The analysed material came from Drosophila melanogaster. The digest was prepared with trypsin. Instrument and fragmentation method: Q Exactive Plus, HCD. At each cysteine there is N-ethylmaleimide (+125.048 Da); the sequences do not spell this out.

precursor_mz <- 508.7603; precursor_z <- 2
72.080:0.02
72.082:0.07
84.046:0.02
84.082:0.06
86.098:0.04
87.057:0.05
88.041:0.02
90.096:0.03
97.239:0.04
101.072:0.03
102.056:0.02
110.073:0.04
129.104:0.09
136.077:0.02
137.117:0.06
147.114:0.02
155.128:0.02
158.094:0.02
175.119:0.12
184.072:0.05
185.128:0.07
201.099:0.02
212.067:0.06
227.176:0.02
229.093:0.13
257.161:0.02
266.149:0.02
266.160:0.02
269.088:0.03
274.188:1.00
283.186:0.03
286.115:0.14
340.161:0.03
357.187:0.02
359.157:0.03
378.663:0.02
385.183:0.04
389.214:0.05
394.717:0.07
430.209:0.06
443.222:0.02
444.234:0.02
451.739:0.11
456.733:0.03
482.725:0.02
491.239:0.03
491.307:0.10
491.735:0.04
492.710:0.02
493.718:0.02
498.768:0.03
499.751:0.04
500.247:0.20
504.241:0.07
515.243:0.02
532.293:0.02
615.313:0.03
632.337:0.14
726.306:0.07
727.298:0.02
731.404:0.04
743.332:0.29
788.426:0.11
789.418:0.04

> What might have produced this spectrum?
* NNGVKDDVR, 0.99

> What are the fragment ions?
m/z 274.188: y2+
m/z 743.332: b7+
m/z 500.247: parent-NH3++
m/z 632.337: y5+
m/z 286.115: b3+
m/z 229.093: b2+
m/z 175.119: y1+
m/z 788.426: y7+
m/z 451.739: y8++
m/z 504.241: y4+
m/z 726.306: b7-NH3+
m/z 394.717: y7++
m/z 212.067: b2-NH3+
m/z 84.082: immonium K-NH3
m/z 389.214: y3+
m/z 87.057: a1+
m/z 385.183: b4+
m/z 731.404: y6+
m/z 499.751: parent-H2O++
m/z 359.157: internal KDD
m/z 615.313: y5-NH3+
m/z 269.088: b3-NH3+
m/z 72.080: immonium V
m/z 443.222: y8-NH3++
m/z 357.187: a4+
m/z 158.094: y1-NH3+
m/z 257.161: y2-NH3+
m/z 201.099: a2+

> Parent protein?
GTPase-GDP dissociation stimulator vimar (vimar, A1Z6S7), residues 369 to 377.

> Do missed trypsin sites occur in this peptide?
Missed cleavage count: 1; located after K5.

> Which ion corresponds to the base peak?
mz=274.188; ion=y2+; description=the last 2 residues (VR), charge 1+